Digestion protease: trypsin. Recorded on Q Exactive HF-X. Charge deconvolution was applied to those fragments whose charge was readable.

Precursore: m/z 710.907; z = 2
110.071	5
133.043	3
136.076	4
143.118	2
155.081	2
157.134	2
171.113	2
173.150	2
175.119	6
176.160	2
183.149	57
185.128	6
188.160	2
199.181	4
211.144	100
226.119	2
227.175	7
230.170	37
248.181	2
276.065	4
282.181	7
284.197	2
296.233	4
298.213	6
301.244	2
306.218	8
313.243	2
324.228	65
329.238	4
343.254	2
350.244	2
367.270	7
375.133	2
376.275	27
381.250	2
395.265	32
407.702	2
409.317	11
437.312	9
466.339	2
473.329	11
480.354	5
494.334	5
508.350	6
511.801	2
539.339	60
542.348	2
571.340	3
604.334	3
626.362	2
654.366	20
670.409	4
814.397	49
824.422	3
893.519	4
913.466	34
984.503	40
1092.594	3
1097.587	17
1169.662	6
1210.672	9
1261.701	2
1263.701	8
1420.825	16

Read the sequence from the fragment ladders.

A neutral mass of 1419.799 Da follows from the precursor at m/z 710.907 with charge 2+.

y-ion series, C-terminus onward, starting at 19.018 (water plus a proton):
y1 376.275: +357.257 = K(+229.16)
y2 539.339: +163.064 = Y
y3 654.366: +115.027 = D
y4 814.397: +160.031 = C(+57.02)
y5 913.466: +99.069 = V
y6 984.503: +71.037 = A
y7 1097.587: +113.084 = L/I
y8 1210.672: +113.085 = L/I
From the last y ion to the whole peptide (MH+): 210.13 = perhaps L/I + P (order unknown)

Reading from the N-terminal end, the b series starts at a proton (1.007):
b2 211.144: +210.137 = perhaps L/I + P (order unknown)
b3 324.228: +113.084 = L/I
b4 437.312: +113.084 = L/I
b5 508.350: +71.038 = A

Together the steps give [210.137]LLAVC(cam)DYK(tmt), with each open stretch written as its mass. Any L could be I.

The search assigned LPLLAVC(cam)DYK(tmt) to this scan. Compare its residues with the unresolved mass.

- LP: calculated 210.137, observed 210.137
Whole peptide: calculated 1419.800 Da, measured 1419.799.

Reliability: 0.99
Annotation: {"133.043": "immonium C(cam)", "136.076": "immonium Y", "143.118": "int AV-CO", "157.134": "int LA-CO", "171.113": "int AV", "183.149": "a2", "185.128": "int LA", "199.181": "int LL-CO", "211.144": "b2", "227.175": "int LL", "230.170": "whole tag", "276.065": "int C(cam)D", "284.197": "int LAV", "296.233": "a3", "298.213": "int LLA", "306.218": "b3-H2O", "324.228": "b3", "375.133": "int VC(cam)D", "376.275": "y1", "395.265": "int PLLA", "409.317": "a4", "437.312": "b4", "480.354": "a5", "494.334": "int PLLAV", "508.350": "b5", "539.339": "y2", "654.366": "y3", "814.397": "y4", "913.466": "y5", "984.503": "y6", "1097.587": "y7", "1210.672": "y8"}